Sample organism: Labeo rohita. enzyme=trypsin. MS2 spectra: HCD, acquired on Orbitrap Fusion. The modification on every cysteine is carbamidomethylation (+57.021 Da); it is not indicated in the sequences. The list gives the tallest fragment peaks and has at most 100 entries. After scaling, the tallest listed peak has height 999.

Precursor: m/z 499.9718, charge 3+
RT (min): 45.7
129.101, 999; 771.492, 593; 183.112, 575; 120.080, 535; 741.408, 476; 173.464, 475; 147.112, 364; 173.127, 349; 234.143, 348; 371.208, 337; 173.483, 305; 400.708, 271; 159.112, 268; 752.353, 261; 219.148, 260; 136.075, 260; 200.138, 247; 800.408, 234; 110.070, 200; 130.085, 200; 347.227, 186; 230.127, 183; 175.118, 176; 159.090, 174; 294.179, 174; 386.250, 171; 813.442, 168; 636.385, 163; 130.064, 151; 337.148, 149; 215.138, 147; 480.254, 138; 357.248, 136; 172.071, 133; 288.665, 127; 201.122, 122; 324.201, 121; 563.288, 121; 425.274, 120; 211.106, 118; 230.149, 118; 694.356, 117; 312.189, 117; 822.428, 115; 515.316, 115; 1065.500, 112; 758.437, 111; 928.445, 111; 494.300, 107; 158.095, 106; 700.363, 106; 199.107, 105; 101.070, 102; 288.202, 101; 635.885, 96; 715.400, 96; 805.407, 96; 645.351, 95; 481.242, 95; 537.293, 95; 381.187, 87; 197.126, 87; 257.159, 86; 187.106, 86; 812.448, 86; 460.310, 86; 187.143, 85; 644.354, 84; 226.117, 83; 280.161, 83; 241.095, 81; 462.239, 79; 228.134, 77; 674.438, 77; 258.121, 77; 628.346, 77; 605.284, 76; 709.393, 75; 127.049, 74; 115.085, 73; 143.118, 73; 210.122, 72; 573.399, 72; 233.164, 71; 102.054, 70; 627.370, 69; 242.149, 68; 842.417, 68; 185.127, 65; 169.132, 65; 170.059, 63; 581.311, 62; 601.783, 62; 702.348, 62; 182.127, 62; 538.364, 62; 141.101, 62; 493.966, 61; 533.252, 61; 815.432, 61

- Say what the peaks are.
  147.112 -> y1 +K | 234.143 -> y2 +S | 347.227 -> y3 +I | 460.310 -> y4 +I | 573.399 -> y5 +L | 674.438 -> y6 +T | 771.492 -> y7 +P | 386.250 -> y7²⁺ | 635.885 -> y12²⁺ | 228.134 -> b2 +QV | 129.101 -> y1-H2O | 130.085 -> y1-NH3 | 627.370 -> y12-NH3²⁺ | 210.122 -> b2-H2O | 211.106 -> b2-NH3 | 381.187 -> b4-H2O | 480.254 -> b5-H2O | 481.242 -> b5-NH3 | 709.393 -> b7-H2O | 101.070 -> a1 | 200.138 -> a2 | 257.159 -> a3 | 493.966 -> prec-H2O³⁺ | 294.179 -> int. PTL-H2O | 312.189 -> int. PTL | 425.274 -> int. PTLI | 494.300 -> prec-H2O³⁺ isotope

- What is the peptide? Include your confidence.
  QVGNVTKPTLIISK
ID confidence: high, 99%

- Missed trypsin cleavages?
  Missed cleavages: none.